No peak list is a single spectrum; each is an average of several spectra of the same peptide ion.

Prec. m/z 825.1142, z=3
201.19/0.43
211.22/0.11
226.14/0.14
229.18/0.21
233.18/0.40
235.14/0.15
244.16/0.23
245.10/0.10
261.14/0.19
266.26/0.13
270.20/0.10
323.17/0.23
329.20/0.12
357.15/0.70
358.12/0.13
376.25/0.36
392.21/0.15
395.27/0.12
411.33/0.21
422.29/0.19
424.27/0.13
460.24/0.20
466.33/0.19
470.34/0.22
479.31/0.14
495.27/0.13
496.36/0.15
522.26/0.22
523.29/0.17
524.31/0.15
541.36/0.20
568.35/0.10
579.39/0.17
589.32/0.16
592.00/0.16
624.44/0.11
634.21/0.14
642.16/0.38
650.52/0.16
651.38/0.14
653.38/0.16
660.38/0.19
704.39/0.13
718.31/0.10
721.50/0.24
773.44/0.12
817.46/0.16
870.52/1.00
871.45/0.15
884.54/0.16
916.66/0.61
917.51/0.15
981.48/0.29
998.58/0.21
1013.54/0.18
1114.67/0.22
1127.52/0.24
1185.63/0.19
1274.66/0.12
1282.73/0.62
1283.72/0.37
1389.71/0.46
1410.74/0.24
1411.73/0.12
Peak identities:
266.26 y2
395.27 y3
466.33 y4
579.39 y5
650.52 y6
721.50 y7
884.54 y8
1013.54 y9
1114.67 y10
1185.63 y11
1282.73 y12
642.16 y12++
1410.74 y14
916.66 y18++
229.18 b2
357.15 b3
470.34 b4
541.36 b5
211.22 b2-H2O
624.44 b6-H2O
201.19 a2
329.20 a3
358.12 b3 isotope
1283.72 y12 isotope
1411.73 y14 isotope
Sequence: DIQLATPPQVGAPATEYAALAEL[Label:13C(6)]K (0.99)
Modified residues: a heavy SILAC label on L23 | Theoretical neutral mass: 2472.3207 Da | Explained intensity: 44% | Cleavages seen: 17 of 23 | From protein: Glycine dehydrogenase (decarboxylating) (gcvP, P33195) | Protein's organism: Escherichia coli | Stretches of unproven order: D1-I2, P7-V10, G11-A12, L23-K24

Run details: Biological source: Escherichia coli. Spectra were acquired by HCD fragmentation. Fragment m/z values are accurate only to about 0.5.